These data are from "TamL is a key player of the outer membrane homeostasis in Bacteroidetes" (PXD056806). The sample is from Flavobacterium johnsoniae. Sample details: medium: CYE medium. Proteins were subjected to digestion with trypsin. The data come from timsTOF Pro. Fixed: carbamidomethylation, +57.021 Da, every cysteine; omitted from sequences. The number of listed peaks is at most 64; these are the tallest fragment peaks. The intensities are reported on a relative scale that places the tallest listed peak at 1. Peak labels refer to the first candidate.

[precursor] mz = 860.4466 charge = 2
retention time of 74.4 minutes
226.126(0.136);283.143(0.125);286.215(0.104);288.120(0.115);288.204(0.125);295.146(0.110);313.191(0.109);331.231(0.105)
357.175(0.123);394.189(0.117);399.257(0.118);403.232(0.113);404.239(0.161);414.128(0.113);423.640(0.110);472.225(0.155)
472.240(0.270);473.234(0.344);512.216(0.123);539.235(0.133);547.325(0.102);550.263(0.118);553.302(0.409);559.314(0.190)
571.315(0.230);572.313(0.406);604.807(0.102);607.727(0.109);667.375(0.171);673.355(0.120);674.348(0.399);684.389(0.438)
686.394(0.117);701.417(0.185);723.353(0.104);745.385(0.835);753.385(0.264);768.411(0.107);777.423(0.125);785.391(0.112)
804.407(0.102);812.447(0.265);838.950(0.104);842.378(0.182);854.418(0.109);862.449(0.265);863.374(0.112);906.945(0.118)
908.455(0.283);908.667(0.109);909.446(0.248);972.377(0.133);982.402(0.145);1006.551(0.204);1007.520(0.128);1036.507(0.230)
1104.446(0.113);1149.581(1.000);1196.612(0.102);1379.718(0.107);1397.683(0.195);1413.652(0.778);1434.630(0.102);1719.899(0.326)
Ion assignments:
mz,ion
288.204,y2
357.175,internal QEV
403.232,y3
472.240,b4
553.302,b5-H2O
559.314,y5
571.315,b5
667.375,b6-NH3
674.348,y6
684.389,b6
745.385,y7
753.385,y13^2
812.447,b7
908.455,y8
1036.507,y9
1149.581,y10
1719.899,precursor
Candidates, best first:
1. TLQEVLQYAN(deam)GVDIR	almost certain
Modified residues: deamidation on N10; Molecular formula: C75H122N20O26; Calculated mass: 1718.8839 Da; Precursor mass error: -3.1 ppm; Intensity explained: 44%; Bonds covered: 10 of 14